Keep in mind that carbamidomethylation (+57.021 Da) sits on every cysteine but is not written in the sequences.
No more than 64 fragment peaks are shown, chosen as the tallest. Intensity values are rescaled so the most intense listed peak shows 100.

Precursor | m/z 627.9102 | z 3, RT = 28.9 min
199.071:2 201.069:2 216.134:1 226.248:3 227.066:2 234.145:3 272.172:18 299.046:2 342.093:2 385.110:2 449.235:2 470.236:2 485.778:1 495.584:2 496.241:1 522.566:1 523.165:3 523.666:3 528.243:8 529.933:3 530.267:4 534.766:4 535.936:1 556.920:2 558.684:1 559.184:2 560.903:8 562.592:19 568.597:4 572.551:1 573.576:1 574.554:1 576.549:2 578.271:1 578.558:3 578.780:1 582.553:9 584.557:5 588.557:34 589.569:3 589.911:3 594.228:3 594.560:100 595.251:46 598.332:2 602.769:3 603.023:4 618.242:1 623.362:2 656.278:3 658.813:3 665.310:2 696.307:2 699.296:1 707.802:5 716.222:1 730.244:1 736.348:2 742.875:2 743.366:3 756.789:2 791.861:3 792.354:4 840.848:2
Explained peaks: y2 (272.172), y5 (696.307), y8²⁺ (534.766), b2 (299.046), y4-H3PO4 (470.236), y5-H3PO4 (598.332), y8-H3PO4²⁺ (485.778), b2-H3PO4 (201.069), b6-H3PO4 (716.222), b12-H3PO4²⁺ (756.789), precursor-H3PO4³⁺ (595.251)
Ranking:
1. MS(+79.97)PNHS(+79.97)PFKKES(+79.97)PR - strong
Modified residues: phosphorylation on S2, phosphorylation on S6 and phosphorylation on S12 | Calculated monoisotopic mass: 1880.7083 Da | Share of listed intensity explained: 22% | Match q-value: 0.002 | Precursor neutral mass: 1880.709 Da | Stretches of unproven order: M1-S2, P3-S6, P7-K9, K10-S12, P13-R14

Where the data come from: The analysed material came from Arabidopsis thaliana. Experimental condition: strain: Col-0; genotype: wild type; material: root; treatment: abscisic acid (ABA); dose: 50 µM; time: 0 min; extract: phosphopeptide enrichment (HAMMOC). Digestion was done with trypsin. The fragmentation method was HCD, and the measurements were made on Q Exactive.